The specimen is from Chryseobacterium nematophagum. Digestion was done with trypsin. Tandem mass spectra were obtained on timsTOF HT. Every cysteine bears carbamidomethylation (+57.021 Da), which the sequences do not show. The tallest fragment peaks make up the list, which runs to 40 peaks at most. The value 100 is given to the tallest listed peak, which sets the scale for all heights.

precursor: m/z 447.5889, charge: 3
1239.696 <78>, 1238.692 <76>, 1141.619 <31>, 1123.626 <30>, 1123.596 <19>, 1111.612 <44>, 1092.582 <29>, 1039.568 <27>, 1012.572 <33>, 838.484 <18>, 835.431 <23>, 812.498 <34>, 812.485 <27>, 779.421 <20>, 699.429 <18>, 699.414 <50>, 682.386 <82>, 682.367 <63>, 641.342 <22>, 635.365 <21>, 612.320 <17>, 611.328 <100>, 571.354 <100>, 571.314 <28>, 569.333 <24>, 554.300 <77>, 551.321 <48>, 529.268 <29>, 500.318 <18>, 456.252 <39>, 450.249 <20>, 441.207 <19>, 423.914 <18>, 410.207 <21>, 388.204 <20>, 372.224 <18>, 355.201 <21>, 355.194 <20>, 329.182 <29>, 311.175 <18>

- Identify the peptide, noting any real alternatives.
  1. AKEAELQAKQPK, 99%

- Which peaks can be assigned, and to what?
  y5: 571.354
y6-17: 682.386
y6: 699.414
y7: 812.498
y9: 1012.572
y10: 1141.619
b3: 329.182
y10^2: 571.314
y11^2: 635.365
y3-17: 355.194
y4: 500.318
y3: 372.224

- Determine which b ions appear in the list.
  b3.